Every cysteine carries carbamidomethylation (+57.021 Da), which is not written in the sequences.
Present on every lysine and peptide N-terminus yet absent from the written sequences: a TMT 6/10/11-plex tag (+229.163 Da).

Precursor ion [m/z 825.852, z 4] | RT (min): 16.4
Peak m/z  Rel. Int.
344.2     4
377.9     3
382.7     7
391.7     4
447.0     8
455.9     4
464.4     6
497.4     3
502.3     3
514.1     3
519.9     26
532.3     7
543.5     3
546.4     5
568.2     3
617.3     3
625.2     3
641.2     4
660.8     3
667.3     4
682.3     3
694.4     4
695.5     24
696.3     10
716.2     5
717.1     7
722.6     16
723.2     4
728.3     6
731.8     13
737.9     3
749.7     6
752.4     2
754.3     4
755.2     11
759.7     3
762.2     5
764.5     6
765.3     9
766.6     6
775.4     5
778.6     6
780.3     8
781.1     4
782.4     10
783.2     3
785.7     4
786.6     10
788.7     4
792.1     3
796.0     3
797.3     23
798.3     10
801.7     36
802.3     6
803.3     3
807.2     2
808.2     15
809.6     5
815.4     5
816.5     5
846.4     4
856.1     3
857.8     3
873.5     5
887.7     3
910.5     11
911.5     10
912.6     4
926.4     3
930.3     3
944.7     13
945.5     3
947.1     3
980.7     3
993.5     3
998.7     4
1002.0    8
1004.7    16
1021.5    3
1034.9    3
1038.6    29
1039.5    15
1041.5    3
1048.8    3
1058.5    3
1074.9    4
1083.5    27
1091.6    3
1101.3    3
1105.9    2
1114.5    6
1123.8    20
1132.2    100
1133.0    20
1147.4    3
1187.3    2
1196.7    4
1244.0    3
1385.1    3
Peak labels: {"519.9": "b7++", "532.3": "b3", "641.2": "y6", "695.5": "b4", "696.3": "b4 iso1", "728.3": "y7", "731.8": "y13++", "764.5": "b5-H2O", "782.4": "b5", "783.2": "b5 iso1", "786.6": "y14-H2O++", "797.3": "y8-H2O", "798.3": "y8-H2O iso1", "801.7": "prec-H3PO4++++", "815.4": "y8", "846.4": "y9-H3PO4", "910.5": "b6", "926.4": "y9-H2O", "1002.0": "y18++", "1021.5": "b7-NH3", "1038.6": "b7", "1039.5": "b7 iso1", "1083.5": "y19++", "1091.6": "y10", "1132.2": "y20++", "1385.1": "y24++"}
Match: QSSYSQQPYNNQGQQQNM(+15.99)ESSGS(+79.97)QGGR
Certainty: 80%
Runners-up: QSSYSQQPYNNQGQQQNM(+15.99)ESS(+79.97)GSQGGR 5%
Measured neutral mass: 3299.379 Da

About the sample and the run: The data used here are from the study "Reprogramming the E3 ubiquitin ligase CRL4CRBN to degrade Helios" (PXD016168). Sample: Homo sapiens. Sample conditions: run type: fraction series; strain: Jurkat; material: cells; health: T-cell acute lymphoblastic leukemia cell line; time: 4 hours; tmt channels: vehicle (DMSO) x3, ALV1 1 µM, ALV2 1 µM; fraction: 14. Cleaved with trypsin. Instrument = Orbitrap Fusion Lumos; fragmentation = CID. Fragment tolerance: 0.5 m/z.